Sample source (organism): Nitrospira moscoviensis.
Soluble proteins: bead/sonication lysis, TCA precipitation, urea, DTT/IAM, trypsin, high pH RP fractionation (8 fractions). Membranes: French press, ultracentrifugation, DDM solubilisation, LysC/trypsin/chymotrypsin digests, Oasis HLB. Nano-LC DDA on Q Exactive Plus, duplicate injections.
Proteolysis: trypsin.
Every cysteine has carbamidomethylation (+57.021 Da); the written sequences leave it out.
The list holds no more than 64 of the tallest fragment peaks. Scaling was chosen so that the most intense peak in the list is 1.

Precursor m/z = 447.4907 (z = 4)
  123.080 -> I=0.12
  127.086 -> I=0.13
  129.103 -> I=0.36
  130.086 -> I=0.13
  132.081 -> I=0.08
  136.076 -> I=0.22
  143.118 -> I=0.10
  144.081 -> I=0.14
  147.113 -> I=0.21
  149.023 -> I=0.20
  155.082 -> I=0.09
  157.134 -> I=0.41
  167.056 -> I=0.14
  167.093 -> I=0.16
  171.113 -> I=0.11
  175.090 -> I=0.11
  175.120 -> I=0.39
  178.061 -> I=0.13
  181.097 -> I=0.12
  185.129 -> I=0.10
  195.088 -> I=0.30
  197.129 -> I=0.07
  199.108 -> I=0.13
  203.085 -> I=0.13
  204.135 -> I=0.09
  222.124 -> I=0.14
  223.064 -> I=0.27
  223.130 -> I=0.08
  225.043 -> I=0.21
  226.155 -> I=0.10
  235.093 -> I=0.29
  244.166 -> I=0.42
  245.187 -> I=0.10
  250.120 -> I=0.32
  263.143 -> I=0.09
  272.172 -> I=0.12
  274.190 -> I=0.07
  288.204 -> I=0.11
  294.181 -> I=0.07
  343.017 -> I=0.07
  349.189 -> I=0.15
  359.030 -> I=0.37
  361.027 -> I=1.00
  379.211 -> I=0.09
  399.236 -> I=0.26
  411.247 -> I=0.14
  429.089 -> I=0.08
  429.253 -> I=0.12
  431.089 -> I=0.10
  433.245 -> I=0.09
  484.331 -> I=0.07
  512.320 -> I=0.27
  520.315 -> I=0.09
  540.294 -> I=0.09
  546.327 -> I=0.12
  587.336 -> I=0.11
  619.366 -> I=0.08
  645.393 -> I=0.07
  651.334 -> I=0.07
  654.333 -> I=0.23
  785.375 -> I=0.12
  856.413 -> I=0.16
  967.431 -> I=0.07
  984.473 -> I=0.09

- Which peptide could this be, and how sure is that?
  AIGHPTILQAMNEHVR (0.99)

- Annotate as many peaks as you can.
  y(1) 175.120, y(2) 274.190, y(3) 411.247, y(4) 540.294, y(5) 654.333, y(6) 785.375, y(7) 856.413, y(8) 984.473, b(2) 185.129, b(4) 379.211, a(2) 157.134

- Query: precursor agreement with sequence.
  From the calculated m/z, 447.4900, an error of +1.6 ppm follows.